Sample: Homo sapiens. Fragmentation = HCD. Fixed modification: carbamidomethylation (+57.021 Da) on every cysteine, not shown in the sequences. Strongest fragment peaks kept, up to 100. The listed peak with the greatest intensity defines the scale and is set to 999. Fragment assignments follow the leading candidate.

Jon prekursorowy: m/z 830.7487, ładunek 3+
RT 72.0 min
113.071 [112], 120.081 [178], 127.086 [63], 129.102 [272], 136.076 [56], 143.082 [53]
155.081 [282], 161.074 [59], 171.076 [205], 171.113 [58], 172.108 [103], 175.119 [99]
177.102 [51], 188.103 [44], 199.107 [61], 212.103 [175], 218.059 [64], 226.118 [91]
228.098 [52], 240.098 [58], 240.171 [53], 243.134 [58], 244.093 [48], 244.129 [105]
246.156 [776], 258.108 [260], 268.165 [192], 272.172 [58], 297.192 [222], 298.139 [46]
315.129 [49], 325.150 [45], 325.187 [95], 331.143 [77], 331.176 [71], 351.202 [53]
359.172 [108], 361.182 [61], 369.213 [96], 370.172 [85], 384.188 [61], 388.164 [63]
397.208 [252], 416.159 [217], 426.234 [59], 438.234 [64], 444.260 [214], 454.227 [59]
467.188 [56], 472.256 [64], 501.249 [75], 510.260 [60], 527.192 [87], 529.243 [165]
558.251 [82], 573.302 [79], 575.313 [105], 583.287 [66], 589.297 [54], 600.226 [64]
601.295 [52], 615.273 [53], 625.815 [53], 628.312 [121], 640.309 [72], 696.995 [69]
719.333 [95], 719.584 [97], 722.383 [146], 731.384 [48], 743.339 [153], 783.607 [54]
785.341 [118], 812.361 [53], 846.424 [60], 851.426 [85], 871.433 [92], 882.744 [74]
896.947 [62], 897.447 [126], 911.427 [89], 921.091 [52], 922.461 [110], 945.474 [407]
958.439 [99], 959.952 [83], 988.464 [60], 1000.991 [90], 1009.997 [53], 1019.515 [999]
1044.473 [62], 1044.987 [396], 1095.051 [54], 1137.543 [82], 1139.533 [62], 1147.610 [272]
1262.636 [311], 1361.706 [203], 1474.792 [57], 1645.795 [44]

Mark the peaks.
y1 +R = 175.119, y2 +A = 246.156, y3 +D = 361.182, y5 +TI = 575.313, y6 +F = 722.383, y7 +E = 851.426, y8 +A = 922.461, y9 +P = 1019.515, y9^2 = 510.260, y10 +K = 1147.610, y11 +D = 1262.636, y12 +V = 1361.706, y13 +I = 1474.792, y15^2 +GC = 846.424, y16^2 +T = 896.947, y17^2 +P = 945.474, y18^2 +E = 1009.997, y20^2 +GL = 1095.051, b4 = 359.172, b5 +L = 472.256, b6 +E = 601.295, y18-H2O^2 = 1000.991, b6-H2O = 583.287, a2 = 177.102, a4 = 331.176, a5 = 444.260, a6 = 573.302, int GPG = 212.103, int PGL = 268.165, int KPA = 297.192, int PAE = 298.139, int GPGL = 325.187, int GCI = 331.143, int PGLE = 397.208, int PTGC = 416.159, int KPAE = 426.234, int PTGCI = 529.243, int PTGCIV = 628.312, F immonium = 120.081, y16^2 iso1 = 897.447

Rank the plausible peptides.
{"FGPGLEPTGCIVDKPAEFTIDAR": "99%"}

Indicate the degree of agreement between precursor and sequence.
The computed m/z is 830.7493; the error is therefore -0.7 ppm.

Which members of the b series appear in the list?
b4, b5 and b6.